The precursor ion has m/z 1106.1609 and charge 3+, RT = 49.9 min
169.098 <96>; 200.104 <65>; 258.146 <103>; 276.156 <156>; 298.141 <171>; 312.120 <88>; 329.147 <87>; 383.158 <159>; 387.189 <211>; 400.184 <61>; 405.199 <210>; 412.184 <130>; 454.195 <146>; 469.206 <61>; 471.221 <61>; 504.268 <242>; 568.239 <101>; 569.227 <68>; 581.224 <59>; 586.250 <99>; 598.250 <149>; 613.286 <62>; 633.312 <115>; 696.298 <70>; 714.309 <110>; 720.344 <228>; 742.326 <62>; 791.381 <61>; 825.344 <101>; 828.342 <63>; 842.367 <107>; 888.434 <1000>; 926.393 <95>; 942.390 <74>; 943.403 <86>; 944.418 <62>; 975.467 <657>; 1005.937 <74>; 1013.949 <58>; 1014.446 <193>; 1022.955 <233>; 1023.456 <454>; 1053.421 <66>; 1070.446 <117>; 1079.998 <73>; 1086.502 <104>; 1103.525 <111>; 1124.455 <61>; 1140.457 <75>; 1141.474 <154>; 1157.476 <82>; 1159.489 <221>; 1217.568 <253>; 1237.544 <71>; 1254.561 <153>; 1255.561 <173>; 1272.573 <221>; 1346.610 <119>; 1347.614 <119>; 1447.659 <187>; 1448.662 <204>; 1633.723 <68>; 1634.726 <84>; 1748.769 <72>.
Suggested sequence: QAEAADQQTTDLPAENGETENQSPASEVEEK
Estimated confidence: firm, 99%
PTMs: none
Theoretical neutral mass: 3315.4499 Da
Explained intensity: 88%
Measured neutral mass: 3315.461 Da
Annotated peaks:
169.098 <96> [int(PA)]; 200.104 <65> [b2]; 258.146 <103> [y2-H2O]; 276.156 <156> [y2]; 298.141 <171> [int(PAE)]; 312.120 <88> [b3-NH3]; 329.147 <87> [b3]; 383.158 <159> [b4-NH3]; 387.189 <211> [y3-H2O]; 400.184 <61> [b4]; 405.199 <210> [y3]; 412.184 <130> [int(PAEN)]; 454.195 <146> [b5-NH3]; 469.206 <61> [int(PAENG)]; 471.221 <61> [b5]; 504.268 <242> [y4]; 568.239 <101> [b6-H2O]; 569.227 <68> [b6-NH3]; 581.224 <59> [unknown]; 586.250 <99> [b6]; 598.250 <149> [int(PAENGE)]; 613.286 <62> [int(PASEVE)]; 633.312 <115> [y5]; 696.298 <70> [b7-H2O]; 714.309 <110> [b7]; 720.344 <228> [y6]; 742.326 <62> [unknown]; 791.381 <61> [y7]; 825.344 <101> [b8-NH3]; 828.342 <63> [unknown]; 842.367 <107> [b8]; 888.434 <1000> [y8]; 926.393 <95> [b9-NH3]; 942.390 <74> [unknown]; 943.403 <86> [unknown]; 944.418 <62> [unknown]; 975.467 <657> [y9]; 1005.937 <74> [unknown]; 1013.949 <58> [y19-H2O²⁺]; 1014.446 <193> [y19-NH3²⁺]; 1022.955 <233> [y19²⁺]; 1023.456 <454> [y19²⁺ isotope]; 1053.421 <66> [unknown]; 1070.446 <117> [unknown]; 1079.998 <73> [unknown]; 1086.502 <104> [y10-NH3]; 1103.525 <111> [y10]; 1124.455 <61> [unknown]; 1140.457 <75> [unknown]; 1141.474 <154> [b11-H2O]; 1157.476 <82> [unknown]; 1159.489 <221> [b11]; 1217.568 <253> [y11]; 1237.544 <71> [unknown]; 1254.561 <153> [b12-H2O]; 1255.561 <173> [b12-H2O isotope]; 1272.573 <221> [b12]; 1346.610 <119> [y12]; 1347.614 <119> [y12 isotope]; 1447.659 <187> [y13]; 1448.662 <204> [y13 isotope]; 1633.723 <68> [y15]; 1634.726 <84> [y15 isotope]; 1748.769 <72> [unknown].

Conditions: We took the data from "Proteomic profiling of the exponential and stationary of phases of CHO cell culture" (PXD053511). Origin (species): Cricetulus griseus. Conditions of this sample: strain: CHO-K1GS (non-antibody producing); material: cell pellet; medium: CD FortiCHO with 4 mM L-glutamine; treatment: cycloheximide before harvest; dose: 100 µg/ml for 5 min; time: 96 h (exponential phase). Digested with trypsin. The mass spectrometer used was Orbitrap Eclipse, with HCD as the fragmentation method.